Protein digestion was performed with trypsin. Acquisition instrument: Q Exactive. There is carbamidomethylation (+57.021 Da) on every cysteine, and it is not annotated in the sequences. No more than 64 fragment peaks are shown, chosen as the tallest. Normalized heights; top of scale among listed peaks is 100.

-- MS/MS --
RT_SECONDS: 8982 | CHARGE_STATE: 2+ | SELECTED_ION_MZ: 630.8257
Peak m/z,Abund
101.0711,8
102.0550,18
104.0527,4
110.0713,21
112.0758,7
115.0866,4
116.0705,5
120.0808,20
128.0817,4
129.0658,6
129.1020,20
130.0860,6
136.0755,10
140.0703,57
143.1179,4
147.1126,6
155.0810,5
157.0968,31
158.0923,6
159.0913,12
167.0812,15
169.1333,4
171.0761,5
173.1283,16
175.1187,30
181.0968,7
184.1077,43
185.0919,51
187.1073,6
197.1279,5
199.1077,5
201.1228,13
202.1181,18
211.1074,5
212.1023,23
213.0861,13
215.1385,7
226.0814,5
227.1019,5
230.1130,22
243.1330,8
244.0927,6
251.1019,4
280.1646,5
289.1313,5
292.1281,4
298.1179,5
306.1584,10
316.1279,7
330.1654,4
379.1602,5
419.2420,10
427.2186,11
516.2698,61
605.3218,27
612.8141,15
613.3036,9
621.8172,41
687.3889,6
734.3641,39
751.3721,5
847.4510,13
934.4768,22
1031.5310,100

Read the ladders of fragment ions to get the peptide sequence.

Precursor m/z = 630.8257, charge = 2+, neutral mass = 1259.637 Da.

y ions, from the C-terminus, starting at water plus a proton (19.018):
y1 175.1187: +156.1009 = R
y2 306.1584: +131.0397 = M
y3 419.2420: +113.0836 = L/I
y4 605.3218: +186.0798 = W
y5 734.3641: +129.0423 = E
y6 847.4510: +113.0869 = L/I
y7 934.4768: +87.0258 = S
y8 1031.5310: +97.0542 = P
Between the last y ion and the whole peptide (MH+): 229.11 = maybe Q + T; order not shown

Together the steps give [229.11]PSLEWLMR, with each open stretch written as its mass. L is written for L/I.

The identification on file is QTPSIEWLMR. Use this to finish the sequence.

229.11 = QT (calculated 229.106)
The whole peptide comes to 1259.633 Da, against 1259.637 measured.

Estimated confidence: secure, 99%
Peak assignments:
- a1, 101.0711
- immonium E, 102.0550
- immonium M, 104.0527
- PS-CO internal, 157.0968
- y1-NH3, 158.0923
- immonium W, 159.0913
- PS-H2O internal, 167.0812
- SI-CO internal, 173.1283
- y1, 175.1187
- TP-H2O internal, 181.0968
- PS internal, 185.0919
- TP internal, 199.1077
- SI internal, 201.1228
- a2, 202.1181
- b2-H2O, 212.1023
- b2-NH3, 213.0861
- IE-CO internal, 215.1385
- b2, 230.1130
- IE internal, 243.1330
- y2-NH3, 289.1313
- EW-H2O internal, 298.1179
- y2, 306.1584
- EW internal, 316.1279
- SIE internal, 330.1654
- y3, 419.2420
- PSIE internal, 427.2186
- y8 2+, 516.2698
- y4, 605.3218
- parent-H2O 2+, 621.8172
- y5, 734.3641
- y6, 847.4510
- y7, 934.4768
- y8, 1031.5310